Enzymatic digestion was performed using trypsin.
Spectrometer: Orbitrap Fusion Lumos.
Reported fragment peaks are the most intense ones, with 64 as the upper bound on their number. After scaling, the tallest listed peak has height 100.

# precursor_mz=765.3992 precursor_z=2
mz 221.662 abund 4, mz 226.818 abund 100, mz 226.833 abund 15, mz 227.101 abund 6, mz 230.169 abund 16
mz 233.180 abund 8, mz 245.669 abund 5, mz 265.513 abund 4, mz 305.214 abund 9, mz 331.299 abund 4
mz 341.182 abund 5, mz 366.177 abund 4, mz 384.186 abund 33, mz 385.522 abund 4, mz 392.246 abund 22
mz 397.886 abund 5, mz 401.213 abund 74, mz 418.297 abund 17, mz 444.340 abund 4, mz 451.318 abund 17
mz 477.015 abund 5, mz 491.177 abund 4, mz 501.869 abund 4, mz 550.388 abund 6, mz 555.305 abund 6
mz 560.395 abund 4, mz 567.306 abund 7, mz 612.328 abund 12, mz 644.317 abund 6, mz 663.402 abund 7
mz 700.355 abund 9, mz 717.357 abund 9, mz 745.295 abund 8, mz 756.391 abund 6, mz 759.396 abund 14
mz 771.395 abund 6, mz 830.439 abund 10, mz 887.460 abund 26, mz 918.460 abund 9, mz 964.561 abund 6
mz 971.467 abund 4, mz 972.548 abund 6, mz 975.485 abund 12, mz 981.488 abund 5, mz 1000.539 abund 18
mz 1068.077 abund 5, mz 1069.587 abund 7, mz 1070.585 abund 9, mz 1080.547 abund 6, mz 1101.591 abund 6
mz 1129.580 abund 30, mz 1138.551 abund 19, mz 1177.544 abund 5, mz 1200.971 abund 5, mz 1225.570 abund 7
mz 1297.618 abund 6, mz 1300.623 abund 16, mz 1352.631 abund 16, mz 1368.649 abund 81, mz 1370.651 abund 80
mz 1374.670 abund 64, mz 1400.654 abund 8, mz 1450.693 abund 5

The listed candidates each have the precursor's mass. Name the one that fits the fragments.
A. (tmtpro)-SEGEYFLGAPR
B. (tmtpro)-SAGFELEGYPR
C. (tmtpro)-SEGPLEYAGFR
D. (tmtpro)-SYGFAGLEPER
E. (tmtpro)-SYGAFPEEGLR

Option D: (tmtpro)-SYGFAGLEPER.

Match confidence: 99%
Interpreted peaks:
  401.213 y3
  384.186 y3-17
  1129.580 b8
  887.460 b6
  392.246 b1
  1138.551 y10
  1000.539 b7
  759.396 b4
  975.485 y9
  612.328 b3
  830.439 b5
  305.214 cleaved tag
  918.460 y8
  700.355 y6
  972.548 a7
  555.305 b2
  756.391 precursor-18(2+)
  771.395 y7
  1101.591 a8